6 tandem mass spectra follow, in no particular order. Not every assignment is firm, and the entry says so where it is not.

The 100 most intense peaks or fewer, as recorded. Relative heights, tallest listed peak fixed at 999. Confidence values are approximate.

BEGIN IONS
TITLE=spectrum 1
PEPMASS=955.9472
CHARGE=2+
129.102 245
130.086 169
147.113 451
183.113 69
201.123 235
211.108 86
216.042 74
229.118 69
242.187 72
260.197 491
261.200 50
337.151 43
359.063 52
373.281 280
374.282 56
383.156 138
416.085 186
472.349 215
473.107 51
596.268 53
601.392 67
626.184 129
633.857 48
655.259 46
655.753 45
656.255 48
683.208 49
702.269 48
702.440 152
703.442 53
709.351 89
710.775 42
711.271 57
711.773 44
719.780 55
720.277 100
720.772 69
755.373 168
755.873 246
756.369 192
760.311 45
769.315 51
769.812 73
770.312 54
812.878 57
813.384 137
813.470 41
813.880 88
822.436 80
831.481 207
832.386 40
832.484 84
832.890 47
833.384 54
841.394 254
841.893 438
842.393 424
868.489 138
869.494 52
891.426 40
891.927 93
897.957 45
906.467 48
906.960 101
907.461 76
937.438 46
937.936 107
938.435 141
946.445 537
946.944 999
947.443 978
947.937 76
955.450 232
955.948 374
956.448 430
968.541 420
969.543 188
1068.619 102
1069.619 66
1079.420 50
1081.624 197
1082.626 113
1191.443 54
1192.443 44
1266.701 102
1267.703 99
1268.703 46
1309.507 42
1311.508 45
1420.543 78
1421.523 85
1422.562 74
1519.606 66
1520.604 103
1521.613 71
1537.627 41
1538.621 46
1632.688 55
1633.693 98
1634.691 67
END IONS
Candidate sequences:
* EVGDY[+79.9663]GQLHETEVLLK as its M+1 isotope [good]
Identified fragments: 946.944 = p-NH3++, 947.443 = p-NH3++ M+1, 946.445 = p-H2O++, 260.197 = y2, 147.113 = y1, 841.893 = y14++ M+1, 956.448 = p++ M+2, 842.393 = y14++ M+2, 968.541 = y8, 955.948 = p++ M+1, 373.281 = y3, 841.394 = y14++, 755.873 = y12++ M+1, 129.102 = y1-H2O, 201.123 = a2, 955.450 = p++, 472.349 = y4, 831.481 = y7, 1081.624 = y9, 756.369 = y12++ M+2, 969.543 = y8 M+1, 416.085 = int(GDY[+79.9663]), 130.086 = y1-NH3, 755.373 = y12++, 702.440 = y6, 383.156 = b4-H2O, 813.384 = y13++ M+1, 626.184 = b5-H2O, 1082.626 = y9 M+1, 1520.604 = b13-NH3, 1266.701 = y11, 906.960 = p-H3PO4++ M+1, 720.277 = b12++ M+1, 1267.703 = y11 M+1, 1633.693 = b14-NH3, 813.880 = y13++ M+2, 211.108 = b2-H2O, 1421.523 = b12-NH3, 832.484 = y7 M+1, 1420.543 = b12-H2O, 947.937 = p-NH3++ M+2, 907.461 = p-H3PO4++ M+2, 216.042 = immonium Y(ph), 769.812 = b13++ M+1, 242.187 = y2-H2O, 1521.613 = b13-NH3 M+1, 229.118 = b2, 720.772 = b12++ M+2, 601.392 = y5, 1634.691 = b14-NH3 M+1, 1519.606 = b13-H2O, 812.878 = y13++, 711.271 = b12-NH3++, 374.282 = y3 M+1, 719.780 = b12++, 1632.688 = b14-H2O, 770.312 = b13++ M+2, 1191.443 = b10-NH3, 833.384 = y14-NH3++ M+1, 703.442 = y6 M+1, 359.063 = int(DY[+79.9663]), 473.107 = int(GDY[+79.9663]G), 769.315 = b13++, 261.200 = y2 M+1, 1079.420 = b9, 683.208 = b6-H2O, 633.857 = y11++, 656.255 = b11++ M+2, 906.467 = p-H3PO4++, 832.890 = y14-NH3++, 1268.703 = y11 M+2, 1538.621 = b13 M+1, 655.259 = b11++, 655.753 = b11++ M+1, 760.311 = b13-H2O++, 711.773 = b12-NH3++ M+1, 1192.443 = b10-NH3 M+1, 710.775 = b12-H2O++, 1309.507 = b11, 813.470 = y7-H2O, 1537.627 = b13, 832.386 = y14-H2O++

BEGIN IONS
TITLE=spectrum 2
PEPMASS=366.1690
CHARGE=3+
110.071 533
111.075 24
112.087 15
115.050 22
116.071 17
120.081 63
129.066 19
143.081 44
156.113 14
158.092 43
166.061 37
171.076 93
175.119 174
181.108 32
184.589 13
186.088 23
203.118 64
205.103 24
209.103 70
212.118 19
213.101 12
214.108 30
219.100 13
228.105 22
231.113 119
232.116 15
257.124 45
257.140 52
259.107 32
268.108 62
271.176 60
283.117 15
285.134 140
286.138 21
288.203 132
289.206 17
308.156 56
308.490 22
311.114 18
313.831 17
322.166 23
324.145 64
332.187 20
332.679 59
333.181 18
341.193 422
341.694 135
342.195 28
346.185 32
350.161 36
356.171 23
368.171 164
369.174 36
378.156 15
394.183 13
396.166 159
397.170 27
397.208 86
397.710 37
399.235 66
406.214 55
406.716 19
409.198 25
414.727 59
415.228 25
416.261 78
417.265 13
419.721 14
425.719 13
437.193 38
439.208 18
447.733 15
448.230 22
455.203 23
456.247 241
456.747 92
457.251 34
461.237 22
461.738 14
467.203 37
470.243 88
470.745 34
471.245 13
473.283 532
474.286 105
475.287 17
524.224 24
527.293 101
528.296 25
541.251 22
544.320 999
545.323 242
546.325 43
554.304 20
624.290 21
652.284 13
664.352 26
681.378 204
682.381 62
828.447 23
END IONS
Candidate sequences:
* S[+79.9663]TFHAGQLR [tentative]
* ST[+79.9663]FHAGQLR [tentative]
The site of the modification is ambiguous.
Identified fragments, assuming the first: 544.320 = y5, 110.071 = immonium H, 473.283 = y4, 341.193 = y6++, 545.323 = y5 M+1, 681.378 = y6, 175.119 = y1, 285.134 = int(FH), 341.694 = y6++ M+1, 288.203 = y2, 474.286 = y4 M+1, 527.293 = y5-NH3, 171.076 = b2-H3PO4, 416.261 = y3, 209.103 = int(HA), 399.235 = y3-NH3, 120.081 = immonium F, 682.381 = y6 M+1, 271.176 = y2-NH3, 332.679 = y6-NH3++, 414.727 = y7++, 406.214 = y7-NH3++, 257.140 = int(FH-CO), 257.124 = int(AGQ), 158.092 = y1-NH3, 546.325 = y5 M+2, 181.108 = int(HA-CO), 342.195 = y6++ M+2, 664.352 = y6-NH3, 528.296 = y5-NH3 M+1, 415.228 = y7++ M+1, 111.075 = immonium H M+1, 356.171 = int(FHA), 186.088 = int(GQ), 828.447 = y7, 455.203 = b4-H3PO4, 228.105 = b4-H3PO4++, 286.138 = int(FH) M+1, 406.716 = y7-NH3++ M+1, 129.066 = int(AG), 333.181 = y6-NH3++ M+1, 475.287 = y4 M+2, 289.206 = y2 M+1, 112.087 = immonium R-NH3, 417.265 = y3 M+1, 394.183 = int(HAGQ)

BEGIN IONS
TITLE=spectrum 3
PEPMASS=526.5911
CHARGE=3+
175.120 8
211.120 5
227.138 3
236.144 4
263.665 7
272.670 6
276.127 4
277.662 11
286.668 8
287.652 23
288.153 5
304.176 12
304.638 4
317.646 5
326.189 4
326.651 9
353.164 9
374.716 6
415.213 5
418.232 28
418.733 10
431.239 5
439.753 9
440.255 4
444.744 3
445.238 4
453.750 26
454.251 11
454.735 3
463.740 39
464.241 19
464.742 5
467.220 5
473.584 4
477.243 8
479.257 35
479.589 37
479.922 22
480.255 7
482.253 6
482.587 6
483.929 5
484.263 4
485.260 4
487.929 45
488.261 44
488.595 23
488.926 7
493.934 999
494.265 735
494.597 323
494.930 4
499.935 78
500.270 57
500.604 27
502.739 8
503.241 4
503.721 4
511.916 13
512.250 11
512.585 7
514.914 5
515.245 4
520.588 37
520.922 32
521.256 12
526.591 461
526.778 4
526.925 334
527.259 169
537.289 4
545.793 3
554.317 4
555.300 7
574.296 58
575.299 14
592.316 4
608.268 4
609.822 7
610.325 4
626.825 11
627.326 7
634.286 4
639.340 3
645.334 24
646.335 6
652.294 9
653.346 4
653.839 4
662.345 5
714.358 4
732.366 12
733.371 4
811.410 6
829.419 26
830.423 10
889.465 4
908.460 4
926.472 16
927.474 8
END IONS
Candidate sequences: none found

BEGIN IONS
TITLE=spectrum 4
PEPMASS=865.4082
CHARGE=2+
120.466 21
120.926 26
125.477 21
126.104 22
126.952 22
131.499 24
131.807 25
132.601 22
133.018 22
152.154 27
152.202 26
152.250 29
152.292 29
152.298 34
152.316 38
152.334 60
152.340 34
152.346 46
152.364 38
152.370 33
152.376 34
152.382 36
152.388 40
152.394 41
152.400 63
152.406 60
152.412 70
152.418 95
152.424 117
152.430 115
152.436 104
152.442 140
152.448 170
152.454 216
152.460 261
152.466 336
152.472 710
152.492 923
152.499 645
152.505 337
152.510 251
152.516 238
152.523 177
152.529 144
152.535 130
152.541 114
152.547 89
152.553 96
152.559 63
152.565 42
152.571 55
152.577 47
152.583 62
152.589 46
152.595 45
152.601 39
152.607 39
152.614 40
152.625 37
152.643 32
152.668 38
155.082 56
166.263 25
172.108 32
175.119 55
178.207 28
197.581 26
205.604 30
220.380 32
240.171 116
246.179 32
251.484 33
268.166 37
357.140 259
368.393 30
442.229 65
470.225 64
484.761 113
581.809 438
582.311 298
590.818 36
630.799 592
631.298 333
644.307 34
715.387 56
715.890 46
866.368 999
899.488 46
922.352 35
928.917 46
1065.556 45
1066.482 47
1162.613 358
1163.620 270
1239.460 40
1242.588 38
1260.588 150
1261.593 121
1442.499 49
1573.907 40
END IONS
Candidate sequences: none found

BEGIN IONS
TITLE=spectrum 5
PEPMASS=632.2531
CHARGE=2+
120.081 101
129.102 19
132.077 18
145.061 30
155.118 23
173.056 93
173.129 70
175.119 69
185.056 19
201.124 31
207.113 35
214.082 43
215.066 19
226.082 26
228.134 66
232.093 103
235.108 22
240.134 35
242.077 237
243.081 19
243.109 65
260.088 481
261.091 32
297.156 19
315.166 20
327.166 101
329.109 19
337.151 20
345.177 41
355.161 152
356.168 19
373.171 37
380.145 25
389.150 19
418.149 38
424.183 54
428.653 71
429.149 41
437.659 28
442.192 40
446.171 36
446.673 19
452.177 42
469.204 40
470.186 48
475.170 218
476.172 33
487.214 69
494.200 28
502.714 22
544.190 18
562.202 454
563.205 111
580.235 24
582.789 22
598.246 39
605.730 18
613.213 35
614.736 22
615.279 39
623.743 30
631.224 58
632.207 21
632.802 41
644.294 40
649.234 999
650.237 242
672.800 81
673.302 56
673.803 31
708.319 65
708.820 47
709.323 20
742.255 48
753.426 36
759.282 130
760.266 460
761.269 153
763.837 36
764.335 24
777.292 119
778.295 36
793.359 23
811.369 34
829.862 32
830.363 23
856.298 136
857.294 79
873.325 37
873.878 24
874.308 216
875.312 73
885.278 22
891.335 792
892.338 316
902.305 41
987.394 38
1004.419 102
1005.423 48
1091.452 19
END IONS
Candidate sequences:
* DGSLNQSSGY[+79.9663]R [firm]
Identified fragments: 649.234 = y5, 891.335 = y7, 260.088 = b3, 760.266 = y6-NH3, 562.202 = y4, 892.338 = y7 M+1, 650.237 = y5 M+1, 242.077 = b3-H2O, 475.170 = y3, 874.308 = y7-NH3, 761.269 = y6-NH3 M+1, 355.161 = b4-H2O, 759.282 = y6-H2O, 777.292 = y6, 563.205 = y4 M+1, 232.093 = a3, 1004.419 = y8, 173.056 = b2, 875.312 = y7-NH3 M+1, 173.129 = int(SL-CO), 487.214 = b5, 175.119 = y1, 228.134 = int(LN), 243.109 = int(NQ), 470.186 = b5-NH3, 1005.423 = y8 M+1, 345.177 = a4, 469.204 = b5-H2O, 598.246 = b6-NH3, 615.279 = b6, 418.149 = y2, 987.394 = y8-NH3, 373.171 = b4, 873.325 = y7-H2O, 778.295 = y6 M+1, 446.171 = y7++, 476.172 = y3 M+1, 261.091 = b3 M+1, 201.124 = int(SL), 623.743 = p-NH3++, 145.061 = a2, 494.200 = y8-NH3++, 437.659 = y7-NH3++, 380.145 = y6-H2O++, 502.714 = y8++, 315.166 = int(SLN), 243.081 = b3-H2O M+1, 446.673 = y7++ M+1, 389.150 = y6++, 1091.452 = y9, 297.156 = int(SLN-H2O), 356.168 = b4-H2O M+1, 544.190 = y4-H2O

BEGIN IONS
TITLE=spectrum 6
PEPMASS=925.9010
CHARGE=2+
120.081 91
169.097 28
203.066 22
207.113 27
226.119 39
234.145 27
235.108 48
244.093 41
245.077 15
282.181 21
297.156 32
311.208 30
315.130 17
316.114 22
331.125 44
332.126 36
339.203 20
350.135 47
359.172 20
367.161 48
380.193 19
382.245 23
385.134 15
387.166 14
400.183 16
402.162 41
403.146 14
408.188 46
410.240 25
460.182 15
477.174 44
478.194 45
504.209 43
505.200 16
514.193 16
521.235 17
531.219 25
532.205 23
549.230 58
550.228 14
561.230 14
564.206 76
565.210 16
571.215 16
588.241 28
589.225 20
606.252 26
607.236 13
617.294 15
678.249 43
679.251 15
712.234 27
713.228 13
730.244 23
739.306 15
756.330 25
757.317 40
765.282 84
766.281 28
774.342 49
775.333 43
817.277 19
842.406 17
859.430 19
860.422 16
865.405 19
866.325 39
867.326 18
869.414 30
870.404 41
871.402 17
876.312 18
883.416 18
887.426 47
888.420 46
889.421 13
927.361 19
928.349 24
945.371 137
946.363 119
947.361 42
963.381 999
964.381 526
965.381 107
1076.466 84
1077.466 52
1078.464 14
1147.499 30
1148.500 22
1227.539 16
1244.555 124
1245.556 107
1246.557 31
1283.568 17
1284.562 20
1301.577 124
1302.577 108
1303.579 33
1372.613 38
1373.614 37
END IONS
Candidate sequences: no reliable match

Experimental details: Reanalysis of public phosphoproteomics data to estimate false localisation rate of phosphosites using a non-modifiable decoy amino acid (alanine, leucine, glycine, glutamate, aspartate, proline). These runs are a synthetic phosphopeptide library dataset with known phosphosites, used as an answer key to compare decoy-based, model-based and answer-key FLR estimates across search pipelines. Material: synthetic peptides.